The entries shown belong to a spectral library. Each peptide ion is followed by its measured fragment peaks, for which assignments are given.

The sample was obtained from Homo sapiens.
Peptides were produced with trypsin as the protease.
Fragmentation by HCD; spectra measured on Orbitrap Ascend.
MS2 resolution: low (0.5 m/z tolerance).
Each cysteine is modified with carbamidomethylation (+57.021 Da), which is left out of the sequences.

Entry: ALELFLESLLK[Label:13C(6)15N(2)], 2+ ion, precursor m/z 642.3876
pico m/z 136.12, int. 11; pico m/z 137.14, int. 11 [y1-H2O]; pico m/z 157.12, int. 100 [a2]; pico m/z 185.08, int. 52 [b2];
pico m/z 199.08, int. 12; pico m/z 215.07, int. 19; pico m/z 217.09, int. 19; pico m/z 233.16, int. 12;
pico m/z 243.11, int. 28; pico m/z 245.11, int. 22; pico m/z 261.30, int. 14; pico m/z 268.21, int. 13 [y2];
pico m/z 312.05, int. 9; pico m/z 314.16, int. 45 [b3]; pico m/z 329.09, int. 17; pico m/z 330.10, int. 13;
pico m/z 381.17, int. 9 [y3]; pico m/z 390.18, int. 11; pico m/z 425.24, int. 14; pico m/z 426.24, int. 29;
pico m/z 427.25, int. 12 [b4]; pico m/z 443.28, int. 15; pico m/z 461.22, int. 9; pico m/z 468.29, int. 32 [y4];
pico m/z 528.26, int. 10; pico m/z 556.49, int. 13; pico m/z 557.44, int. 9; pico m/z 572.41, int. 11;
pico m/z 579.34, int. 9 [y5-H2O]; pico m/z 590.34, int. 10; pico m/z 597.38, int. 44 [y5]; pico m/z 598.21, int. 9 [y5 isotope];
pico m/z 685.40, int. 11; pico m/z 703.41, int. 11; pico m/z 710.54, int. 55 [y6]; pico m/z 857.55, int. 94 [y7];
pico m/z 881.61, int. 23; pico m/z 970.61, int. 63 [y8]; pico m/z 1081.62, int. 11 [y9-H2O]; pico m/z 1099.65, int. 59 [y9]
Confidence: 99%

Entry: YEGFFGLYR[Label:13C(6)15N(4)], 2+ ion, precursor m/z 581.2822
pico m/z 120.00, int. 8 [F immonium]; pico m/z 136.07, int. 49; pico m/z 157.11, int. 27; pico m/z 169.09, int. 5;
pico m/z 185.13, int. 18 [y1]; pico m/z 187.13, int. 5; pico m/z 199.15, int. 5; pico m/z 202.04, int. 7;
pico m/z 265.06, int. 35 [a2]; pico m/z 284.11, int. 20; pico m/z 285.07, int. 5; pico m/z 293.11, int. 15 [b2];
pico m/z 349.09, int. 6; pico m/z 350.10, int. 13 [b3]; pico m/z 355.13, int. 14; pico m/z 357.10, int. 5;
pico m/z 462.27, int. 24; pico m/z 463.27, int. 6; pico m/z 469.24, int. 6 [a4]; pico m/z 518.27, int. 16 [y4];
pico m/z 527.29, int. 4; pico m/z 561.33, int. 14; pico m/z 562.30, int. 4; pico m/z 597.36, int. 4;
pico m/z 648.41, int. 26 [y5-NH3]; pico m/z 649.44, int. 7 [y5-NH3 isotope]; pico m/z 664.43, int. 4; pico m/z 665.43, int. 30 [y5];
pico m/z 711.47, int. 9; pico m/z 747.49, int. 14; pico m/z 812.51, int. 9 [y6]; pico m/z 851.52, int. 4 [y7-H2O];
pico m/z 862.50, int. 26; pico m/z 863.50, int. 10; pico m/z 869.52, int. 100 [y7]; pico m/z 870.63, int. 4 [y7 isotope];
pico m/z 873.51, int. 5; pico m/z 998.50, int. 26 [y8]; pico m/z 1030.57, int. 10; pico m/z 1031.54, int. 6
Confidence: 99%

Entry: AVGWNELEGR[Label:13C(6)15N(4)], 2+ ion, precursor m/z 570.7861
pico m/z 120.03, int. 4; pico m/z 129.01, int. 4; pico m/z 130.02, int. 4; pico m/z 132.03, int. 5;
pico m/z 143.10, int. 31 [a2]; pico m/z 159.08, int. 15 [W immonium]; pico m/z 171.05, int. 8 [b2]; pico m/z 185.09, int. 5 [y1];
pico m/z 187.12, int. 3; pico m/z 201.17, int. 5; pico m/z 216.08, int. 13; pico m/z 228.06, int. 4 [b3];
pico m/z 242.18, int. 16 [y2]; pico m/z 244.14, int. 15; pico m/z 270.07, int. 4; pico m/z 340.46, int. 4;
pico m/z 371.14, int. 9 [y3]; pico m/z 386.17, int. 6 [a4]; pico m/z 412.36, int. 3; pico m/z 448.54, int. 5;
pico m/z 477.25, int. 4; pico m/z 484.28, int. 20 [y4]; pico m/z 487.16, int. 3; pico m/z 490.30, int. 3;
pico m/z 535.30, int. 3 [y9++]; pico m/z 540.37, int. 5; pico m/z 561.96, int. 6 [precursor-H2O++]; pico m/z 585.04, int. 4;
pico m/z 595.22, int. 5 [y5-H2O]; pico m/z 613.30, int. 19 [y5]; pico m/z 642.53, int. 3; pico m/z 691.35, int. 9;
pico m/z 710.37, int. 6 [y6-NH3]; pico m/z 727.41, int. 69 [y6]; pico m/z 758.44, int. 4; pico m/z 815.47, int. 5;
pico m/z 871.55, int. 4; pico m/z 913.49, int. 13 [y7]; pico m/z 970.51, int. 100 [y8]; pico m/z 971.50, int. 5 [y8 isotope]
Confidence: 99%